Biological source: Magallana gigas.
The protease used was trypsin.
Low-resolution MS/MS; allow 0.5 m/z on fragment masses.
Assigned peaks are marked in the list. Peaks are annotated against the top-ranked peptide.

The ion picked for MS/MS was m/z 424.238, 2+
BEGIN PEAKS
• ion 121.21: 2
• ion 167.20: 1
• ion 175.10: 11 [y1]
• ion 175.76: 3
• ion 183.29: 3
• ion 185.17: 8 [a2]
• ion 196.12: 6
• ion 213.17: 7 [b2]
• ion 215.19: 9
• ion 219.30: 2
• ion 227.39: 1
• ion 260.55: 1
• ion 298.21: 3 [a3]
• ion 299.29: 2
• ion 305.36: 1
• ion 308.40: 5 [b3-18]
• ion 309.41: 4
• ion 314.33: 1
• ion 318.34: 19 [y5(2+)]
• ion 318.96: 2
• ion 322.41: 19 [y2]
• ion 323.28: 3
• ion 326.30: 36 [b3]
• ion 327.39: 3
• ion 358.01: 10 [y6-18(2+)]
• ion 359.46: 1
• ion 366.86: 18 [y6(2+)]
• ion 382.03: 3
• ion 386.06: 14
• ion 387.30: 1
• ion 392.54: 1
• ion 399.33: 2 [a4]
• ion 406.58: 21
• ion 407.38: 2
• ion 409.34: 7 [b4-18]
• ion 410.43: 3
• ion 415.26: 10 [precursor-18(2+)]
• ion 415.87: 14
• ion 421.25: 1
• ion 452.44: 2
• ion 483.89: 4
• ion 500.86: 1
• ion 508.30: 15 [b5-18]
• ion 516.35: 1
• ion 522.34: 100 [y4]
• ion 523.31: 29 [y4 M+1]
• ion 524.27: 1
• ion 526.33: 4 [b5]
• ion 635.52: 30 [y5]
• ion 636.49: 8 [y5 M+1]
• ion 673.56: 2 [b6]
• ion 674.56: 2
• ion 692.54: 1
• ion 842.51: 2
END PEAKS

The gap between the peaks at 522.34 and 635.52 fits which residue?
The gap equals 113.18 and corresponds to leucine or isoleucine (L/I), which has a residue mass of 113.08.

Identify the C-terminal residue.
R, that is, arginine.

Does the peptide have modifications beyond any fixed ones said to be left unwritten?
No, nothing to report.

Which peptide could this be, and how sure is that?
DPITVFR
Conf.: 99%

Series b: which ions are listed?
b2, b3, b5 and b6.

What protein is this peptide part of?
pyruvate dehydrogenase (acetyl-transferring) (CGI_10004181, K1QI11), residues 372 to 378 (shared; other genes: 5).

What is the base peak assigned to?
mz=522.34; ion=y4; description=the last 4 residues (TVFR), charge 1+

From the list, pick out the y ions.
y1, y2, y4, y5 and y6.